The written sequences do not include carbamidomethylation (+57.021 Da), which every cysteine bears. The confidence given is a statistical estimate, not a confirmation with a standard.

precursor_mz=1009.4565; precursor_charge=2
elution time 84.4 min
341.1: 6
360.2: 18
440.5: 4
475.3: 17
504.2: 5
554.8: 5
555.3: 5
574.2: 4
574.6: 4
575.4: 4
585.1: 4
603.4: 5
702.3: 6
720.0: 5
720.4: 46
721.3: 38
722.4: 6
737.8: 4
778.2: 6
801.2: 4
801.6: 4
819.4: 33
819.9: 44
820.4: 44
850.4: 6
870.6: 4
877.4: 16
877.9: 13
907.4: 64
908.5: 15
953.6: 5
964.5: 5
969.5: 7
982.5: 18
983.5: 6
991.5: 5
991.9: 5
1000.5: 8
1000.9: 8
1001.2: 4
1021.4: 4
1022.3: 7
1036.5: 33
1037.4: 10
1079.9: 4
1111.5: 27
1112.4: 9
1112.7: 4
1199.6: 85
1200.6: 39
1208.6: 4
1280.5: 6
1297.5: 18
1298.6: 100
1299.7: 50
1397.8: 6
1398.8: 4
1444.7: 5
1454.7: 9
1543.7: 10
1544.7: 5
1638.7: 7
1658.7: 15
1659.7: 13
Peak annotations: {"1298.6": "y11", "1199.6": "y10", "907.4": "y8", "1299.7": "y11+i", "720.4": "b7", "819.9": "y15^2", "1200.6": "y10+i", "1036.5": "y9", "819.4": "b8", "1111.5": "b10", "1297.5": "b12", "360.2": "y3", "982.5": "b9", "475.3": "y4", "877.4": "y16^2", "908.5": "y8+i", "1658.7": "b15", "1659.7": "b15+i", "1543.7": "b14", "1037.4": "y9+i", "1454.7": "y13", "1112.4": "b10+i", "1000.5": "p-18^2", "1638.7": "y15", "850.4": "y7", "983.5": "b9+i", "702.3": "b7-18", "1397.8": "y12", "1544.7": "b14+i", "1444.7": "b13", "964.5": "b9-18", "1398.8": "y12+i", "574.2": "y5"}
Candidate: YTDPSGVVYEGEFVDGQR (confidence 99%)
Mods: none
Theoretical neutral mass: 2016.9065 Da
Precursor mass error: -4.0 ppm
Bond coverage: 13 of 17
Source protein: Myosin motor domain-containing protein (AB1Y20_010655, A0AB34IPD0)
Position in protein: 1021-1038
Precursor neutral mass: 2016.898 Da
Order not shown by the fragments: Y1-T2, P4-S5, G16-R18

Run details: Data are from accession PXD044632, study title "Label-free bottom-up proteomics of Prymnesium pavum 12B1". organism=Prymnesium parvum. Sample details: strain: 12B1; material: lyophilized cell pellet; extract: tryptic peptides (urea/SDS lysate). The peptides result from digestion with trypsin. Instrument: Orbitrap Fusion (fragmentation by CID). Fragment tolerance: 0.5 m/z.